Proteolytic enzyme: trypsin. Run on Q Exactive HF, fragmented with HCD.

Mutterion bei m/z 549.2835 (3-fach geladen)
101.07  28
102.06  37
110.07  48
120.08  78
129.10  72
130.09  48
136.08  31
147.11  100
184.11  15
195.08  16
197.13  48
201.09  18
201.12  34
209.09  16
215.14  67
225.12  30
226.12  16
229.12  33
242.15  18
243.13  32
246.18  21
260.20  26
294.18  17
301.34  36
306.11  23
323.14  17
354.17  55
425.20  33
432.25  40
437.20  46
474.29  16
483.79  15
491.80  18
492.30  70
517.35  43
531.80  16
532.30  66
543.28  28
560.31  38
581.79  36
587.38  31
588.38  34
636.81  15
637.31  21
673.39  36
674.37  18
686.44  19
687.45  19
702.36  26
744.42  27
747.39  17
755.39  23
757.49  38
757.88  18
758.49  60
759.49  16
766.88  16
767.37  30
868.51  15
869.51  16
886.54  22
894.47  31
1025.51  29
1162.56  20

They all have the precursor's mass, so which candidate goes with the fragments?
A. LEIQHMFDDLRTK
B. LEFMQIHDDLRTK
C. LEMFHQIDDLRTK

It is A, LEIQHMFDDLRTK.

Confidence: secure
Peak labels: 101.07 -> imm. Q, 102.06 -> imm. E, 110.07 -> imm. H, 120.08 -> imm. F, 129.10 -> y1-H2O, 130.09 -> y1-NH3, 147.11 -> y1, 215.14 -> a2, 225.12 -> b2-H2O, 243.13 -> b2, 517.35 -> y4, 543.28 -> precursor-H2O³⁺, 581.79 -> y9²⁺, 636.81 -> y10-H2O²⁺, 637.31 -> y10-NH3²⁺, 702.36 -> y11²⁺, 747.39 -> y6, 757.88 -> y12-H2O²⁺, 766.88 -> y12²⁺, 894.47 -> y7, 1025.51 -> y8, 1162.56 -> y9